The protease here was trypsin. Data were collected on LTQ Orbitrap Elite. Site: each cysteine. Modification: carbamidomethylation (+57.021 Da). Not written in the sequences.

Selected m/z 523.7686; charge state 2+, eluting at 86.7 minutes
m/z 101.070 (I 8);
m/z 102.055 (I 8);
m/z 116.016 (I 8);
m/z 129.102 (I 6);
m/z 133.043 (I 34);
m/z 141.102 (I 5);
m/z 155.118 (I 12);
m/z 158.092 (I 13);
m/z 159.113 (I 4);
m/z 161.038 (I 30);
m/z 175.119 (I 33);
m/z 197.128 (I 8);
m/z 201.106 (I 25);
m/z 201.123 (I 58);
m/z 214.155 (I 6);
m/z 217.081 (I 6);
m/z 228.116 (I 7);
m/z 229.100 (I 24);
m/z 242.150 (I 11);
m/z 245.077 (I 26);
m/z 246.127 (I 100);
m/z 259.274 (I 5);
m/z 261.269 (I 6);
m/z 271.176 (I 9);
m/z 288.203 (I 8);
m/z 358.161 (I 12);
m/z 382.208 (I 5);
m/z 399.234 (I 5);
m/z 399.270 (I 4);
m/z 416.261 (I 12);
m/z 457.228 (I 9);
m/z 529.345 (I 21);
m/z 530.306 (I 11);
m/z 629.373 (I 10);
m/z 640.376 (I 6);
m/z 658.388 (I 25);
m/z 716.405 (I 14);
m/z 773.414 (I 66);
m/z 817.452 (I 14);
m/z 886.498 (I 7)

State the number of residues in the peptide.
8 amino acid residues.

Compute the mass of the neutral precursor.
1045.523 Da, the result of (m/z minus 1.00728) times 2.

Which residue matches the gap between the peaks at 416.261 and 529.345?
gap=113.084; residue=leucine or isoleucine (L/I); residue mass=113.084

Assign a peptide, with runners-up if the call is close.
CIDEIQLR
Certainty: very high, 99%
Lower-ranked matches: n/a

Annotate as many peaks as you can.
mz,ion
101.070,imm(Q)
102.055,imm(E)
133.043,a(1)
158.092,y(1)-NH3
175.119,y(1)
214.155,int. IQ-CO
217.081,int. DE-CO
242.150,int. IQ
245.077,int. DE
246.127,a(2)
271.176,y(2)-NH3
288.203,y(2)
358.161,int. IDE
399.234,y(3)-NH3
416.261,y(3)
529.345,y(4)
640.376,y(5)-H2O
658.388,y(5)
773.414,y(6)
886.498,y(7)

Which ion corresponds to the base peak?
m/z 246.127 is due to a(2), that is, the first 2 residues (CI), charge 1+, minus CO.